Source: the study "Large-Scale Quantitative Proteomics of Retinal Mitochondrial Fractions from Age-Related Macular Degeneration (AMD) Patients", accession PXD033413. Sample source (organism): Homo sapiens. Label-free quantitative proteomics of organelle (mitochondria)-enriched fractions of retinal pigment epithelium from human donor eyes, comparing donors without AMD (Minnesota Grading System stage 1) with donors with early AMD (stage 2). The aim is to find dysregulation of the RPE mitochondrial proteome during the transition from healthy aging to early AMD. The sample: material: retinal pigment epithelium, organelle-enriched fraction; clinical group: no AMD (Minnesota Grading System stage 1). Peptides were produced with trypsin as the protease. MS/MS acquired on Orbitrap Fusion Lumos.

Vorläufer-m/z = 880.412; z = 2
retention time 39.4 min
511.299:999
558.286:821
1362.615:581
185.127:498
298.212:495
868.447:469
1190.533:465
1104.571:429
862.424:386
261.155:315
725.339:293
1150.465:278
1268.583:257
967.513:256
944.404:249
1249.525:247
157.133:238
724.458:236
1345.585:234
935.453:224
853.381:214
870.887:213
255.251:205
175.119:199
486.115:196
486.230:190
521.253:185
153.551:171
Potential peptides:
1) YFANC(cam)HVEEVPPAAR | 99%
PTMs: carbamidomethylation on C5; Cleavages seen: 7 of 14; Source protein: Dehydrogenase/reductase SDR family member 13 (DHRS13, Q6UX07); Residues: 281-295; Species: Homo sapiens; Order taken from the database: Y1-F2, A3-C5, P11-A14
What each peak is: y1 (175.119) | y5 (511.299) | y8 (868.447) | y9 (967.513) | y10 (1104.571) | y13^2+ (725.339) | b9 (1150.465) | b10 (1249.525)